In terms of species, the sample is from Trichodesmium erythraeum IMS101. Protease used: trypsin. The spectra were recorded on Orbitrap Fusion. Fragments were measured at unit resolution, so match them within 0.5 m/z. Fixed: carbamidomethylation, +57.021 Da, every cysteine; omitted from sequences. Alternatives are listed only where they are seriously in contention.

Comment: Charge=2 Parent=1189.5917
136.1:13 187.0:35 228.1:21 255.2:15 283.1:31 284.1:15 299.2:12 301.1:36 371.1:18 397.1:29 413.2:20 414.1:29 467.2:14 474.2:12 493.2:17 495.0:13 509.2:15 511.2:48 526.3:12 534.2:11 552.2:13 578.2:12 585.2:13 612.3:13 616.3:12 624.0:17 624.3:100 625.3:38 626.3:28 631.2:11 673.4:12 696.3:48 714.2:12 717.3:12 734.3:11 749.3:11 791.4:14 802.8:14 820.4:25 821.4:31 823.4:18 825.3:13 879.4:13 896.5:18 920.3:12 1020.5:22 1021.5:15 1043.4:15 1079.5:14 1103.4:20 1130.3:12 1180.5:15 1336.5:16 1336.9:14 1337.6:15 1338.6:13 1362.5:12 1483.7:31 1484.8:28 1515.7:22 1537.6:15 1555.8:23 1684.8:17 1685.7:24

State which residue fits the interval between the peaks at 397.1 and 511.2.
Observed 114.1, residue mass 114.0, matched to asparagine (N).

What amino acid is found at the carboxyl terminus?
That is arginine (R).

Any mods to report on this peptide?
Yes - cyclisation to pyroglutamate on the N-terminus.

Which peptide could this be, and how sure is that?
(pyro)-QVGENLAEAFTNTTVFFITHR
ID confidence: 0.99

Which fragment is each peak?
b4 397.1, y3 413.2, b5-H2O 493.2, y4-NH3 509.2, b5 511.2, y4 526.3, b6 624.3, b6 isotope 625.3, y5 673.4, y6 820.4, y8 1020.5, y8 isotope 1021.5, precursor-H2O++ 1180.5, y11 1336.5, y12 1483.7, y12 isotope 1484.8